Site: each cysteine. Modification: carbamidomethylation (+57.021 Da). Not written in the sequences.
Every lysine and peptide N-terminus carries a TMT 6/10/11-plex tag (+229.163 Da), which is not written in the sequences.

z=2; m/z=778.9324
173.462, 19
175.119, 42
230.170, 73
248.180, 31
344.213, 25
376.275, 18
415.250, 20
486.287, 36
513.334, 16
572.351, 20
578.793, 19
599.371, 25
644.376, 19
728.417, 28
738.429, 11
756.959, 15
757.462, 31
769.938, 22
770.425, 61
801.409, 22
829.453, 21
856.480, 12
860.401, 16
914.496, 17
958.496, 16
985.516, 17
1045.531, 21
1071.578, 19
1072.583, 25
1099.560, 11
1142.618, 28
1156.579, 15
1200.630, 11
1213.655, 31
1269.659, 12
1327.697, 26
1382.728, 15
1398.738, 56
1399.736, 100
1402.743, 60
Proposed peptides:
* NAALEQENGLLR, probability 0.99
Mods: only the fixed ones; Chemical formula: C63[13C]4H114N19[15N]O22; Theoretical neutral mass: 1555.8521 Da; Explained intensity: 49%; Bond coverage: 11 of 11; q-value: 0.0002; Protein match: TSC22 domain family protein 4 (TSC22D4, Q9Y3Q8); Position in protein: 355-366; Neutral mass: 1555.850 Da
Matched peaks: 175.119 (y1), 572.351 (y5), 829.453 (y7), 958.496 (y8), 1071.578 (y9), 1142.618 (y10), 1213.655 (y11), 344.213 (b1), 415.250 (b2), 486.287 (b3), 599.371 (b4), 728.417 (b5), 856.480 (b6), 985.516 (b7), 1099.560 (b8), 1156.579 (b9), 1269.659 (b10), 770.425 (precursor-NH3^2), 230.170 (whole tag), 1072.583 (y9 13C)

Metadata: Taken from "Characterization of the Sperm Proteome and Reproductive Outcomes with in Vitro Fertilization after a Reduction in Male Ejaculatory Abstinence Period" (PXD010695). Sample organism: Homo sapiens. Protease: trypsin. The spectra come from Orbitrap Fusion, and fragmentation was by HCD.